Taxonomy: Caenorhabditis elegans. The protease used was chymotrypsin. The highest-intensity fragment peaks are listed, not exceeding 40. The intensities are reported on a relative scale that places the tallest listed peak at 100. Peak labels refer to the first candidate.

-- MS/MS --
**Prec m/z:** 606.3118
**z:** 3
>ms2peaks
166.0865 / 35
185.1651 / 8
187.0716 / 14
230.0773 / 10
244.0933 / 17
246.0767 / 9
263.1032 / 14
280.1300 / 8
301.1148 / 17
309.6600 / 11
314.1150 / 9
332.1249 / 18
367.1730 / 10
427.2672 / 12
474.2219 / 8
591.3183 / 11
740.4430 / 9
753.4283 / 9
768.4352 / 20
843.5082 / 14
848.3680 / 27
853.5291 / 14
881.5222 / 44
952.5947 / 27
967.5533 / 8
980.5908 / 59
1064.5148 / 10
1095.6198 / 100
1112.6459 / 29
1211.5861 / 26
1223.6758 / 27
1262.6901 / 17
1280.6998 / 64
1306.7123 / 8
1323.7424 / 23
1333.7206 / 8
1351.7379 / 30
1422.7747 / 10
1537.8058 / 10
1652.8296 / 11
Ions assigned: y(1)+ +F (166.0865), y(2)+ +N (280.1300), b(7)+ (768.4352), b(8)+ +L (881.5222), b(9)+ +V (980.5908), b(10)+ +D (1095.6198), b(11)+ +Q (1223.6758), b(12)+ +G (1280.6998), b(13)+ +A (1351.7379), b(14)+ +A (1422.7747), b(15)+ +D (1537.8058), y(2)-NH3+ (263.1032), b(12)-H2O+ (1262.6901), b(13)-H2O+ (1333.7206), a(7)+ (740.4430), a(8)+ (853.5291), a(9)+ (952.5947), a(13)+ (1323.7424), internal AD (187.0716), internal DN (230.0773), internal DQ (244.0933), internal DQG (301.1148)
Sequence: SGPKREILVDQGAADNF, 0.99
Calculated mass: 1815.9115 Da
Error: +1.1 ppm
Share of listed intensity explained: 71%
Taxon: Caenorhabditis elegans
Precursor neutral mass: 1815.914 Da
Stretches of unproven order: S1-I7